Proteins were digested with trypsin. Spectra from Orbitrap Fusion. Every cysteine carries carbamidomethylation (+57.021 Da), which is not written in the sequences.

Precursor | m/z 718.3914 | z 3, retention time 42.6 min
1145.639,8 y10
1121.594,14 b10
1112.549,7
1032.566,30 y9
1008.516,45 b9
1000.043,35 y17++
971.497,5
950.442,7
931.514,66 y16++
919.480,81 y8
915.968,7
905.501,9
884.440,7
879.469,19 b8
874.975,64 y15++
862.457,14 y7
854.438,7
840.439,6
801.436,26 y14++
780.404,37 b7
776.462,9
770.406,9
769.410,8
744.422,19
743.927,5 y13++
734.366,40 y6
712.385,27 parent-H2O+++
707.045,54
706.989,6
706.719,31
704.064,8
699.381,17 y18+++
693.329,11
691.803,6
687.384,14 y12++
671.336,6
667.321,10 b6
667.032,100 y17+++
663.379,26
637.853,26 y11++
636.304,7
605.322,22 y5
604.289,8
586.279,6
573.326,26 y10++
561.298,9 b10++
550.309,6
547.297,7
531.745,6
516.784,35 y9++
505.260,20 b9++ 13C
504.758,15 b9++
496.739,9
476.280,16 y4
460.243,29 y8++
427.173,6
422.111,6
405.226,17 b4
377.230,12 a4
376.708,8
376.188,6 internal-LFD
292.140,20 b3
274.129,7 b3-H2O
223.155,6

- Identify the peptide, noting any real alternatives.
  GPHLFDIVEIIGKEETISR (firm, 99%)